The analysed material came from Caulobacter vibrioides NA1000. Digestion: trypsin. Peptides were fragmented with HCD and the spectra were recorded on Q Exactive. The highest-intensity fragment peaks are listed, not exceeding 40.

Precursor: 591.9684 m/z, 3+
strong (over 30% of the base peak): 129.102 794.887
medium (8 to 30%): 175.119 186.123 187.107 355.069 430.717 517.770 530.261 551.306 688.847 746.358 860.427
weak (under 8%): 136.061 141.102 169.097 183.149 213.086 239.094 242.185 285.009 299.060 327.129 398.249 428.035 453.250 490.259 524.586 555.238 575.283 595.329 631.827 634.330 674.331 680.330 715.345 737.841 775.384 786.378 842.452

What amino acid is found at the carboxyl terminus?
R = arginine.

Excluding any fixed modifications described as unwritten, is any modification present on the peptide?
No.

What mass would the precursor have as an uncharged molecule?
Applying (m/z − 1.00728) × 3 yields 1772.883 Da.

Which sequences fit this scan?
1. GKPDNLDEIGQRFER, 99%

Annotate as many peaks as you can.
mz,ion
175.119,y(1)
453.250,y(7)++
517.770,y(8)++
575.283,y(9)++
631.827,y(10)++
688.847,y(11)++
746.358,y(12)++
794.887,y(13)++
530.261,y(13)+++
186.123,b(2)
775.384,y(6)-NH3
680.330,y(11)-NH3++
737.841,y(12)-NH3++
786.378,y(13)-NH3++
169.097,b(2)-NH3
213.086,int(PD)
327.129,int(PDN)
555.238,int(PDNLD)